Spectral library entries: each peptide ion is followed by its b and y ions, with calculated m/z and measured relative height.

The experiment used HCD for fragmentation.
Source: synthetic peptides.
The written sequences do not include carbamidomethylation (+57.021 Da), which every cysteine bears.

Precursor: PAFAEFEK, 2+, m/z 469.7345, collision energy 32
moz: 147.113; int: 231; ann: y1 / moz: 169.097; int: 750; ann: b2 / moz: 276.155; int: 164; ann: y2 / moz: 316.166; int: 148; ann: b3 / moz: 385.690; int: 9; ann: y6^2 / moz: 387.203; int: 85; ann: b4 / moz: 423.224; int: 360; ann: y3 / moz: 516.245; int: 130; ann: b5 /
moz: 552.266; int: 178; ann: y4 / moz: 623.304; int: 363; ann: y5 / moz: 663.314; int: 49; ann: b6 / moz: 770.372; int: 999; ann: y6 / moz: 792.356; int: 16; ann: b7 / moz: 841.409; int: 925; ann: y7

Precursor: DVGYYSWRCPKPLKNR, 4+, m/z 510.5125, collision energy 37
moz: 175.119; int: 355; ann: y1 / moz: 215.103; int: 215; ann: b2 / moz: 289.162; int: 30; ann: y2 / moz: 314.200; int: 206; ann: y5^2 / moz: 417.257; int: 150; ann: y3 / moz: 481.266; int: 49; ann: y11^3 / moz: 506.790; int: 19; ann: y8^2 / moz: 530.341; int: 150; ann: y4 /
moz: 535.621; int: 166; ann: y12^3 / moz: 584.840; int: 61; ann: y9^2 / moz: 589.975; int: 76; ann: y13^3 / moz: 608.982; int: 398; ann: y14^3 / moz: 627.394; int: 999; ann: y5 / moz: 677.880; int: 128; ann: y10^2 / moz: 721.396; int: 546; ann: y11^2 / moz: 755.489; int: 29; ann: y6 /
moz: 802.928; int: 511; ann: y12^2 / moz: 852.541; int: 62; ann: y7 / moz: 1012.572; int: 30; ann: y8

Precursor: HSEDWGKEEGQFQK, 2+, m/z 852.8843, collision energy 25
moz: 225.098; int: 626; ann: b2 / moz: 275.171; int: 290; ann: y2 / moz: 354.141; int: 364; ann: b3 / moz: 422.240; int: 314; ann: y3 / moz: 469.168; int: 999; ann: b4 / moz: 607.320; int: 391; ann: y5 / moz: 655.247; int: 316; ann: b5 / moz: 736.362; int: 166; ann: y6 /
moz: 779.831; int: 751; ann: b13^2 / moz: 784.355; int: 906; ann: y13^2 / moz: 840.363; int: 305; ann: b7 / moz: 1050.521; int: 513; ann: y9 / moz: 1098.449; int: 203; ann: b9 / moz: 1236.601; int: 972; ann: y10 / moz: 1351.628; int: 299; ann: y11 / moz: 1430.597; int: 516; ann: b12 /
moz: 1480.670; int: 373; ann: y12 / moz: 1567.702; int: 229; ann: y13

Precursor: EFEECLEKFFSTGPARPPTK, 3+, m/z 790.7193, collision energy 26
moz: 147.113; int: 138; ann: y1 / moz: 277.118; int: 287; ann: b2 / moz: 345.213; int: 27; ann: y3 / moz: 383.732; int: 488; ann: y7^2 / moz: 406.161; int: 166; ann: b3 / moz: 412.243; int: 420; ann: y8^2 / moz: 442.266; int: 304; ann: y4 / moz: 462.767; int: 368; ann: y9^2 /
moz: 506.283; int: 287; ann: y10^2 / moz: 533.232; int: 56; ann: b8^2 / moz: 535.203; int: 94; ann: b4 / moz: 579.817; int: 142; ann: y11^2 / moz: 598.367; int: 62; ann: y5 / moz: 606.766; int: 73; ann: b9^2 / moz: 653.351; int: 105; ann: y12^2 / moz: 669.404; int: 57; ann: y6 /
moz: 680.300; int: 38; ann: b10^2 / moz: 695.234; int: 55; ann: b5 / moz: 717.399; int: 173; ann: y13^2 / moz: 723.816; int: 31; ann: b11^2 / moz: 766.457; int: 999; ann: y7 / moz: 781.920; int: 321; ann: y14^2 / moz: 808.318; int: 70; ann: b6 / moz: 823.478; int: 677; ann: y8 /
moz: 838.462; int: 205; ann: y15^2 / moz: 918.477; int: 382; ann: y16^2 / moz: 924.526; int: 325; ann: y9 / moz: 937.361; int: 111; ann: b7 / moz: 964.946; int: 110; ann: b16^2 / moz: 982.999; int: 330; ann: y17^2 / moz: 1011.558; int: 376; ann: y10 / moz: 1047.520; int: 272; ann: y18^2 /
moz: 1065.456; int: 62; ann: b8 / moz: 1112.523; int: 81; ann: b19^2 / moz: 1121.054; int: 22; ann: y19^2 / moz: 1158.627; int: 102; ann: y11 / moz: 1212.524; int: 112; ann: b9 / moz: 1305.695; int: 34; ann: y12 / moz: 1359.593; int: 59; ann: b10 / moz: 1446.625; int: 34; ann: b11

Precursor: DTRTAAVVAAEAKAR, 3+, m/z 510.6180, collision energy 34
moz: 175.119; int: 135; ann: y1 / moz: 187.629; int: 5; ann: y3^2 / moz: 217.082; int: 15; ann: b2 / moz: 223.148; int: 48; ann: y4^2 / moz: 246.156; int: 67; ann: y2 / moz: 273.138; int: 10; ann: b5^2 / moz: 287.669; int: 42; ann: y5^2 / moz: 308.656; int: 71; ann: b6^2 /
moz: 323.188; int: 222; ann: y6^2 / moz: 358.190; int: 107; ann: b7^2 / moz: 358.706; int: 259; ann: y7^2 / moz: 373.183; int: 13; ann: b3 / moz: 374.251; int: 144; ann: y3 / moz: 407.725; int: 135; ann: b8^2 / moz: 408.240; int: 137; ann: y8^2 / moz: 443.243; int: 94; ann: b9^2 /
moz: 445.288; int: 392; ann: y4 / moz: 457.775; int: 12; ann: y9^2 / moz: 474.231; int: 7; ann: b4 / moz: 478.762; int: 17; ann: b10^2 / moz: 493.293; int: 5; ann: y10^2 / moz: 528.812; int: 3; ann: y11^2 / moz: 543.283; int: 7; ann: b11^2 / moz: 545.268; int: 50; ann: b5 /
moz: 574.331; int: 427; ann: y5 / moz: 579.336; int: 9; ann: y12^2 / moz: 616.305; int: 554; ann: b6 / moz: 645.368; int: 616; ann: y6 / moz: 678.367; int: 5; ann: b14^2 / moz: 715.373; int: 999; ann: b7 / moz: 716.405; int: 914; ann: y7 / moz: 814.442; int: 271; ann: b8 /
moz: 815.473; int: 232; ann: y8 / moz: 885.479; int: 96; ann: b9 / moz: 914.542; int: 9; ann: y9 / moz: 956.516; int: 28; ann: b10 / moz: 1085.559; int: 11; ann: b11 / moz: 1156.596; int: 5; ann: b12

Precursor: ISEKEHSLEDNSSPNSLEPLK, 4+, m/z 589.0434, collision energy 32
moz: 147.113; int: 219; ann: y1 / moz: 201.123; int: 190; ann: b2 / moz: 260.197; int: 69; ann: y2 / moz: 271.136; int: 25; ann: b7^3 / moz: 330.166; int: 54; ann: b3 / moz: 357.250; int: 749; ann: y3 / moz: 362.685; int: 16; ann: b6^2 / moz: 406.201; int: 33; ann: b7^2 /
moz: 449.256; int: 999; ann: y8^2 / moz: 457.213; int: 25; ann: b12^3 / moz: 462.743; int: 21; ann: b8^2 / moz: 486.292; int: 194; ann: y4 / moz: 492.772; int: 35; ann: y9^2 / moz: 527.264; int: 105; ann: b9^2 / moz: 584.778; int: 399; ann: b10^2 / moz: 599.376; int: 170; ann: y5 /
moz: 641.799; int: 457; ann: b11^2 / moz: 685.315; int: 359; ann: b12^2 / moz: 686.408; int: 480; ann: y6 / moz: 715.344; int: 22; ann: y13^2 / moz: 718.350; int: 19; ann: y19^3 / moz: 724.362; int: 90; ann: b6 / moz: 728.831; int: 169; ann: b13^2 / moz: 736.354; int: 23; ann: b20^3 /
moz: 800.451; int: 418; ann: y7 / moz: 811.394; int: 83; ann: b7 / moz: 834.379; int: 53; ann: b15^2 / moz: 877.895; int: 28; ann: b16^2 / moz: 897.504; int: 928; ann: y8 / moz: 924.479; int: 49; ann: b8 / moz: 984.536; int: 23; ann: y9 / moz: 1053.521; int: 44; ann: b9 /
moz: 1168.548; int: 26; ann: b10

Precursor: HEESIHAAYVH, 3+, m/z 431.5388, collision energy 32
moz: 156.077; int: 999; ann: y1 / moz: 255.145; int: 160; ann: y2 / moz: 267.109; int: 201; ann: b2 / moz: 349.174; int: 193; ann: y6^2 / moz: 367.167; int: 489; ann: b6^2 / moz: 396.151; int: 87; ann: b3 / moz: 402.685; int: 480; ann: b7^2 / moz: 405.716; int: 10; ann: y7^2 /
moz: 418.208; int: 69; ann: y3 / moz: 438.204; int: 540; ann: b8^2 / moz: 449.233; int: 23; ann: y8^2 / moz: 483.183; int: 208; ann: b4 / moz: 489.246; int: 118; ann: y4 / moz: 513.754; int: 14; ann: y9^2 / moz: 519.736; int: 77; ann: b9^2 / moz: 560.283; int: 194; ann: y5 /
moz: 569.270; int: 61; ann: b10^2 / moz: 596.267; int: 220; ann: b5 / moz: 697.342; int: 49; ann: y6 / moz: 733.326; int: 16; ann: b6 / moz: 804.363; int: 7; ann: b7 / moz: 810.426; int: 4; ann: y7 / moz: 875.401; int: 18; ann: b8 / moz: 897.458; int: 6; ann: y8 /
moz: 1038.464; int: 6; ann: b9

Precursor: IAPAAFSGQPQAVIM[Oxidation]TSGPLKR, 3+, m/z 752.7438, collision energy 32
moz: 175.119; int: 153; ann: y1 / moz: 185.128; int: 178; ann: b2 / moz: 282.181; int: 72; ann: b3 / moz: 285.690; int: 9; ann: y5^2 / moz: 303.214; int: 33; ann: y2 / moz: 329.206; int: 18; ann: y6^2 / moz: 353.218; int: 79; ann: b4 / moz: 379.730; int: 40; ann: y7^2 /
moz: 416.298; int: 7; ann: y3 / moz: 424.255; int: 82; ann: b5 / moz: 453.247; int: 83; ann: y8^2 / moz: 509.789; int: 111; ann: y9^2 / moz: 513.351; int: 74; ann: y4 / moz: 559.324; int: 52; ann: y10^2 / moz: 570.372; int: 167; ann: y5 / moz: 571.324; int: 16; ann: b6 /
moz: 594.842; int: 50; ann: y11^2 / moz: 657.404; int: 198; ann: y6 / moz: 658.871; int: 26; ann: y12^2 / moz: 707.398; int: 999; ann: y13^2 / moz: 715.377; int: 33; ann: b8 / moz: 758.452; int: 308; ann: y7 / moz: 771.427; int: 26; ann: y14^2 / moz: 799.938; int: 183; ann: y15^2 /
moz: 843.454; int: 406; ann: y16^2 / moz: 905.487; int: 311; ann: y8 / moz: 916.988; int: 367; ann: y17^2 / moz: 952.507; int: 356; ann: y18^2 / moz: 988.025; int: 180; ann: y19^2 / moz: 1018.571; int: 338; ann: y9 / moz: 1036.552; int: 158; ann: y20^2 / moz: 1072.070; int: 10; ann: y21^2 /
moz: 1117.640; int: 120; ann: y10 / moz: 1188.677; int: 109; ann: y11 / moz: 1316.735; int: 20; ann: y12 / moz: 1413.788; int: 227; ann: y13 / moz: 1598.868; int: 7; ann: y15 / moz: 1685.900; int: 7; ann: y16

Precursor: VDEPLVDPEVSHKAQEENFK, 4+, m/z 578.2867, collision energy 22
moz: 147.113; int: 6; ann: y1 / moz: 215.103; int: 234; ann: b2 / moz: 294.181; int: 6; ann: y2 / moz: 344.145; int: 172; ann: b3 / moz: 439.558; int: 13; ann: y11^3 / moz: 441.198; int: 7; ann: b4 / moz: 497.254; int: 5; ann: y8^2 / moz: 514.923; int: 159; ann: y13^3 /
moz: 537.267; int: 6; ann: y4 / moz: 553.265; int: 133; ann: y14^3 / moz: 554.282; int: 54; ann: b5 / moz: 565.783; int: 11; ann: y9^2 / moz: 586.288; int: 60; ann: y15^3 / moz: 609.299; int: 39; ann: y10^2 / moz: 623.983; int: 61; ann: y16^3 / moz: 653.350; int: 18; ann: b6 /
moz: 656.334; int: 999; ann: y17^3 / moz: 658.833; int: 26; ann: y11^2 / moz: 659.320; int: 15; ann: b12^2 / moz: 699.348; int: 89; ann: y18^3 / moz: 723.355; int: 7; ann: y12^2 / moz: 737.690; int: 71; ann: y19^3 / moz: 768.377; int: 23; ann: b7 / moz: 771.881; int: 94; ann: y13^2 /
moz: 829.394; int: 66; ann: y14^2 / moz: 878.929; int: 41; ann: y15^2 / moz: 935.471; int: 11; ann: y16^2 / moz: 983.997; int: 19; ann: y17^2